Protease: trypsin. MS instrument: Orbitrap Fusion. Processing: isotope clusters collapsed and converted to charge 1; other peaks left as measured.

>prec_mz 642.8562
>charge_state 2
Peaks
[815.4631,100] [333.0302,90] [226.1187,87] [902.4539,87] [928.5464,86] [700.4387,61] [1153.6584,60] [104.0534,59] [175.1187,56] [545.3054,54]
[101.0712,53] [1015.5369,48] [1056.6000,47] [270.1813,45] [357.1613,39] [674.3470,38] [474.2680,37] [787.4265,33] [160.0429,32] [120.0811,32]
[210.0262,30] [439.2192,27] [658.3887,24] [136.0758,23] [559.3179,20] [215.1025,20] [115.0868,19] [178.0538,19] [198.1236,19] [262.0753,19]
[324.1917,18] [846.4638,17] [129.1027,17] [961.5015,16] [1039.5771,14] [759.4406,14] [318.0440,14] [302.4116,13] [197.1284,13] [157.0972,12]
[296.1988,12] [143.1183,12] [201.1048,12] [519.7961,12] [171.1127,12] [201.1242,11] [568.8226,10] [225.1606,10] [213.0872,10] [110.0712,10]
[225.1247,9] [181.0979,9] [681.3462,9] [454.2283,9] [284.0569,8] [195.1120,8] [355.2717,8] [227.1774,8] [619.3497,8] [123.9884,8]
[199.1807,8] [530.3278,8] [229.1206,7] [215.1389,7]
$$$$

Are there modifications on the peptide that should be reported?
No, nothing to report.

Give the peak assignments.
mz,ion
815.4631,y7
928.5464,y8
700.4387,y6
1153.6584,y10
104.0534,immonium M
175.1187,y1
101.0712,immonium Q
1056.6000,y9
357.1613,b3
1039.5771,y9-NH3
201.1048,a2
519.7961,y9-H2O^2
568.8226,y10-NH3^2
454.2283,internal PQID
530.3278,y4

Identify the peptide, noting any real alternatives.
MPQIDGLELIR (confidence 90%)

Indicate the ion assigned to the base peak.
For m/z 815.4631, the assignment is y7: the last 7 residues (DGLELIR), charge 1+.